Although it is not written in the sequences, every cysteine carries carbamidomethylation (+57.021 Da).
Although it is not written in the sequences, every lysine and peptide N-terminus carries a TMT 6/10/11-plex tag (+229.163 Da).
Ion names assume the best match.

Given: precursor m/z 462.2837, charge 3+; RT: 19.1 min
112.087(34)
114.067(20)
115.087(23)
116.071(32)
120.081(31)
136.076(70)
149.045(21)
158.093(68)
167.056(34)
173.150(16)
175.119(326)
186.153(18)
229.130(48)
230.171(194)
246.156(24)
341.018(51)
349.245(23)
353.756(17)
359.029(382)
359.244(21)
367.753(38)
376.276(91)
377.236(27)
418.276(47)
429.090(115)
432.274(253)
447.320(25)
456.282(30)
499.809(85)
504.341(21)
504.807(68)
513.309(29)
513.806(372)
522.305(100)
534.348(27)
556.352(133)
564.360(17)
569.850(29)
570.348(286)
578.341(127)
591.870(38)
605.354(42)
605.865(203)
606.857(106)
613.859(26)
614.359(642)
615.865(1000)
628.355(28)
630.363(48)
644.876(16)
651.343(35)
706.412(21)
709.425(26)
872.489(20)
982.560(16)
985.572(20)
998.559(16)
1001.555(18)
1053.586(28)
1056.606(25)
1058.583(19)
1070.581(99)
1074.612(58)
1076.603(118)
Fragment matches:
y1 +R 175.12
y2 +A 246.16
y3 +L 359.24
y4 +Y 522.31
y5 +E 651.34
y6^2+ +K 504.81
b1 +F 377.24
b2^2+ +K 367.75
b3^2+ +E 432.27
b4^2+ +Y 513.81
b5^2+ +L 570.35
b6^2+ +A 605.87
y1-NH3 158.09
y2-NH3 229.13
a1 349.25
p-H2O^3+ 456.28
imm(R-NH3) 112.09
imm(F) 120.08
imm(Y) 136.08
cleaved tag 230.17
Peptide call: FKEYLAR
Match confidence: 99%
PTMs: only the fixed ones
Formula: C60[13C]8H107N13[15N]2O15
Theoretical neutral mass: 1383.8280 Da
Order not shown by the fragments: none

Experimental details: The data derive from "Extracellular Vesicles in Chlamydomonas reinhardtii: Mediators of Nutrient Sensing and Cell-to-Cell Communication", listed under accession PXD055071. The sample was prepared from Chlamydomonas reinhardtii. The proteins had been digested by trypsin. Spectra from Orbitrap Fusion, fragmentation method HCD.